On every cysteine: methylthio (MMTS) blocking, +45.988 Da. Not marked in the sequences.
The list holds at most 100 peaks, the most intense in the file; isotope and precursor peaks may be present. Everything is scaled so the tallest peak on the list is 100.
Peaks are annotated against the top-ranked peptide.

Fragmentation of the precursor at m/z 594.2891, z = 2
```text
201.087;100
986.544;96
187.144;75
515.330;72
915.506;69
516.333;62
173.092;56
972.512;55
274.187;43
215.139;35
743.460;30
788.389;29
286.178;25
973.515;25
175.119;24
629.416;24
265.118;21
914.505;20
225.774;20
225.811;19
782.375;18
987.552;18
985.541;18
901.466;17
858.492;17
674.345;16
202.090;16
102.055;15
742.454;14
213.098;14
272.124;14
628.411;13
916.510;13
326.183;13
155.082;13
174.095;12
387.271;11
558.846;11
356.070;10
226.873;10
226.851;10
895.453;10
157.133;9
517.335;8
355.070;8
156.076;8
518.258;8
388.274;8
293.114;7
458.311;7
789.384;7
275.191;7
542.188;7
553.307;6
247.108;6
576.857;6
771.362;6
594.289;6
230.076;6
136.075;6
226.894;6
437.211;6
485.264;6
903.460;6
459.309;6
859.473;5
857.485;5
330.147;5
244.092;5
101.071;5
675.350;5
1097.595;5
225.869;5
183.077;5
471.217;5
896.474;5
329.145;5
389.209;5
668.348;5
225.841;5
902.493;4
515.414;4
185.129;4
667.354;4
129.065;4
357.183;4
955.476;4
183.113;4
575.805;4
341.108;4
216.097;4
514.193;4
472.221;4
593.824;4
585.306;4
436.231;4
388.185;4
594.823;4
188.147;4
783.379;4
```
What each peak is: 156.076 = y1; 213.098 = y2; 326.183 = y3; 553.307 = y5; 667.354 = y6; 782.375 = y7; 895.453 = y8; 293.114 = b2; 436.231 = y4-H2O; 437.211 = y4-NH3; 388.185 = b3-H2O; 102.055 = a1; 265.118 = a2; 594.289 = p++; 101.071 = Q immonium; 136.075 = Y immonium; 783.379 = y7 M+1
Sequence: EYLDNVQLGH (prob. 90%)
PTMs: none; Theoretical neutral mass: 1186.5619 Da; Error: +1.5 ppm; Share of listed intensity explained: 10%; Cleavages seen: 7 of 9; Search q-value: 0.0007; Protein: ATP-binding cassette sub-family D member 3 (ABCD3, P28288); Location: 544-553; Measured neutral mass: 1186.564 Da; Order not fixed by the main ion series: E1-Y2, V6-Q7

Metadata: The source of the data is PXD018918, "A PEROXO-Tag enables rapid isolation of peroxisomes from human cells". Source organism: Homo sapiens. Conditions of this sample: strain: HEK293T; material: peroxisome immunoprecipitate; extract: anti-HA immunoprecipitation (PEROXO-IP); pool: Control-PEROXO and HA-PEROXO cells combined, high pH fractionated. The protease used was trypsin. Instrument | Q Exactive HF-X.